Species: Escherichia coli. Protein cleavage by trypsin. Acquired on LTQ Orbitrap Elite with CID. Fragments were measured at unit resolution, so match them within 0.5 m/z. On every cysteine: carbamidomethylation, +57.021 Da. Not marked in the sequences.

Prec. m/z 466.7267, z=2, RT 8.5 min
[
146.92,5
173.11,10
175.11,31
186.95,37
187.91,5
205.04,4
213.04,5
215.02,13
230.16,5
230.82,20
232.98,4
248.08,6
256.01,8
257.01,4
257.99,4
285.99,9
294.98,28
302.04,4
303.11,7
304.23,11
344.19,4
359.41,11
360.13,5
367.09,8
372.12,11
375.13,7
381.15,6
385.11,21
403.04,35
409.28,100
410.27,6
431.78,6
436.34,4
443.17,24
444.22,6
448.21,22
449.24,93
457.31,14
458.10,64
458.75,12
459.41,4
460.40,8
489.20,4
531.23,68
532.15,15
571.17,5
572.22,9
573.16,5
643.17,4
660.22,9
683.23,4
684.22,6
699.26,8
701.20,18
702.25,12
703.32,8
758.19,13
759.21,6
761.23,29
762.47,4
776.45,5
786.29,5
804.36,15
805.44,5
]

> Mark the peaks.
175.11 -> y1, 304.23 -> y2, 460.40 -> y3, 409.28 -> y6++, 215.02 -> b2, 344.19 -> b3, 758.19 -> b6, 443.17 -> y3-NH3, 571.17 -> y4-H2O, 572.22 -> y4-NH3, 701.20 -> y5-NH3, 186.95 -> a2, 458.10 -> prec-H2O++, 444.22 -> y3-NH3 isotope, 759.21 -> b6 isotope

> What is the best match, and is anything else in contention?
DVEERER - 99%

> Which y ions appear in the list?
y1, y2, y3 and y6.

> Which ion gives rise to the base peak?
The annotation at m/z 409.28 is y6++, which stands for the last 6 residues (VEERER), charge 2+.

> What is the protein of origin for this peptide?
L-serine dehydratase 1 (sdaA, P16095), residues 89 to 95.

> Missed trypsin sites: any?
1, on the C-terminal side of R5.